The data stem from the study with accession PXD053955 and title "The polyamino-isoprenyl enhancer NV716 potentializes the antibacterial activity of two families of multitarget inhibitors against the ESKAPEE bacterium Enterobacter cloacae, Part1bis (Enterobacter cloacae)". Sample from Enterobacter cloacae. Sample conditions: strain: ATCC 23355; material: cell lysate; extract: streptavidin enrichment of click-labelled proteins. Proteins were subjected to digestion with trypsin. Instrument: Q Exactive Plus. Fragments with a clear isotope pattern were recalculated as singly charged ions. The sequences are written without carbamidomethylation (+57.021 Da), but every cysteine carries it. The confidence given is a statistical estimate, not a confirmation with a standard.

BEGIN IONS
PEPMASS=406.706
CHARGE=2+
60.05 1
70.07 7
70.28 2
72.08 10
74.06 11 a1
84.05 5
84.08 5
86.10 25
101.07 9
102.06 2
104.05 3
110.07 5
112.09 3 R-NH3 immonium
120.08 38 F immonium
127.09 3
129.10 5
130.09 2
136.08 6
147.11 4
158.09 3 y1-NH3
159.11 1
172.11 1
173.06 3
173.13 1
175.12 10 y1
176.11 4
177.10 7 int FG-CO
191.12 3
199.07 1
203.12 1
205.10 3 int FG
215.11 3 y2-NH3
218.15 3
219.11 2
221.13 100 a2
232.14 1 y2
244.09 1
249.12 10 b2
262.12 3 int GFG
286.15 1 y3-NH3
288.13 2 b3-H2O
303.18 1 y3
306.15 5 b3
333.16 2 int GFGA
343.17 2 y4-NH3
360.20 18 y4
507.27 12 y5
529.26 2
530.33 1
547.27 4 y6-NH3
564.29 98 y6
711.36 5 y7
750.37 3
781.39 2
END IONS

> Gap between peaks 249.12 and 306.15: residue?
For a gap of 57.03, the match is glycine (G), with residue mass 57.02.

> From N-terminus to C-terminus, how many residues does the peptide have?
Peptide length = 8 residues.

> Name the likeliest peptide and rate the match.
TFGFGAGR 99%